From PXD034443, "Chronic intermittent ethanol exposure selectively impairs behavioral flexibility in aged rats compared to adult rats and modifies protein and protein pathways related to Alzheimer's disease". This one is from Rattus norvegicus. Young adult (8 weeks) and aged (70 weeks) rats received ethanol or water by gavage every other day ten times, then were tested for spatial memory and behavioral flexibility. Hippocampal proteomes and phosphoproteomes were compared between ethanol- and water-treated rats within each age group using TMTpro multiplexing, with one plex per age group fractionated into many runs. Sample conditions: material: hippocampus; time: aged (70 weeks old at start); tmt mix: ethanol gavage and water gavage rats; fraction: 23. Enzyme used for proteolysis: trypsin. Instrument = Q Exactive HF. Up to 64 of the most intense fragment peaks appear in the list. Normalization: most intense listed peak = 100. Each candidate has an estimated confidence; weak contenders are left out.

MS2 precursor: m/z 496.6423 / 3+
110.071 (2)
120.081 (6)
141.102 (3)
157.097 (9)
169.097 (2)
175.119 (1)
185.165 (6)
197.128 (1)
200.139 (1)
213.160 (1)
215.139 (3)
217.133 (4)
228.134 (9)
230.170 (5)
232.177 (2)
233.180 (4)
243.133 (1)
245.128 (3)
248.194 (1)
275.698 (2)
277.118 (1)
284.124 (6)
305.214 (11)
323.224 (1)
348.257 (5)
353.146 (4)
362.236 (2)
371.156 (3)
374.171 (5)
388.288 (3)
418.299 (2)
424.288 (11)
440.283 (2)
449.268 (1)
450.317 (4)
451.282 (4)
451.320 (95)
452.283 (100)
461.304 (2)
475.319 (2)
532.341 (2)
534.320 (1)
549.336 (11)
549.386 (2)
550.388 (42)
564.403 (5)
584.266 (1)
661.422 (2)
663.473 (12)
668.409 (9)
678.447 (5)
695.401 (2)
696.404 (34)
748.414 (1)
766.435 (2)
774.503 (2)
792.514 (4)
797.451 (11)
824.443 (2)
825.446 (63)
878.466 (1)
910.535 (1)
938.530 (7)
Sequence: [+304.2071]-FPFELVK[+304.2071], 50%; or [+304.2071]-FPFEIVK[+304.2071], 50%
Precursor neutral mass: 1486.905 Da
Ion assignments, taking the likeliest candidate: 120.081 imm F | 185.165 int. LV-CO | 213.160 int. LV | 215.139 int. EL-CO | 217.133 int. PF-CO | 243.133 int. EL | 245.128 int. PF | 275.698 y(2)^2+ | 277.118 int. FE | 305.214 intact tag | 374.171 int. PFE | 424.288 a(1) | 451.320 y(1) | 452.283 b(1) | 549.336 b(2) | 550.388 y(2) | 663.473 y(3) | 668.409 a(3) | 696.404 b(3) | 774.503 y(4)-H2O | 792.514 y(4) | 797.451 a(4) | 825.446 b(4) | 910.535 a(5) | 938.530 b(5)